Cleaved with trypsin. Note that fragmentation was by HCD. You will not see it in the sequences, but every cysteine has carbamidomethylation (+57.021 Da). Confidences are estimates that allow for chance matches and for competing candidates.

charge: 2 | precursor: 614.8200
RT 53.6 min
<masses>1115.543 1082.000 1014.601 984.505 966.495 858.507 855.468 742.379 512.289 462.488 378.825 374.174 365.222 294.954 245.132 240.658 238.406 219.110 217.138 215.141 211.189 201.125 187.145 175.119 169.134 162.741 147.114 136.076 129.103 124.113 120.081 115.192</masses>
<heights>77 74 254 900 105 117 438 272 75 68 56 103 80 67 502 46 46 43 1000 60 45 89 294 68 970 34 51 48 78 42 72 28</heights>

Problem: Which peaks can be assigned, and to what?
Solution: 147.11: y1 | 365.22: y3 | 512.29: y4 | 742.38: y6 | 855.47: y7 | 984.51: y8 | 1115.54: y9 | 245.13: b2 | 374.17: b3 | 129.10: y1-H2O | 201.13: y2-NH3 | 966.50: y8-H2O | 217.14: a2 | 120.08: immonium F

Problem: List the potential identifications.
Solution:
1. LMELETFFAK (0.99)

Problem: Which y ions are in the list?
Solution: y1, y3, y4, y6, y7, y8 and y9.

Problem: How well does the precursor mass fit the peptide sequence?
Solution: The calculated m/z is 614.8177, so the error is +3.7 ppm.

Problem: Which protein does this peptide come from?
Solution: Protein PRR14L (PRR14L, Q5THK1), residues 2132 to 2141.